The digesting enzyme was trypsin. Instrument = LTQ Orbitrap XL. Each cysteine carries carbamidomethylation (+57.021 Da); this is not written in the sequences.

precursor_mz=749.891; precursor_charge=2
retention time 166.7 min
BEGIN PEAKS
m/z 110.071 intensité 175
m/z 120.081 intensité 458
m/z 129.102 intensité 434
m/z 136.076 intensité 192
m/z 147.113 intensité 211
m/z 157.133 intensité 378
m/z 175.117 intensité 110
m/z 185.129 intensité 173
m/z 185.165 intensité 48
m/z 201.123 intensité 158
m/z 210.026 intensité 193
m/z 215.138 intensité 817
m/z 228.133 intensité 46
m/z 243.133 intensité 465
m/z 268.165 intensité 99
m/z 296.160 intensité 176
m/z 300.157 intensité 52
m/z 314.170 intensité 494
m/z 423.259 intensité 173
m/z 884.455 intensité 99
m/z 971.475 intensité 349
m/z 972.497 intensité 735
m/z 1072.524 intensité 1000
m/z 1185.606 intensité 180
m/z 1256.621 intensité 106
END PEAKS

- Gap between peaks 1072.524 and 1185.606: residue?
  The difference is 113.082, which corresponds to leucine or isoleucine (L/I), residue mass 113.084.

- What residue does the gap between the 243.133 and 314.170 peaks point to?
  A residue mass of 71.037, that of alanine (A), matches the observed gap of 71.037.

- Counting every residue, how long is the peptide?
  Peptide length = 13 residues.

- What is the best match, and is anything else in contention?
  ELAITSNEAFYLK (99%)

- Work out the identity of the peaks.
  F immonium at 120.081 | y1-H2O at 129.102 | Y immonium at 136.076 | y1 at 147.113 | internal-LA-CO at 157.133 | internal-LA at 185.129 | a2 at 215.138 | b2 at 243.133 | b3-H2O at 296.160 | b3 at 314.170 | y3 at 423.259 | y7 at 884.455 | y8 at 971.475 | y9 at 1072.524 | y10 at 1185.606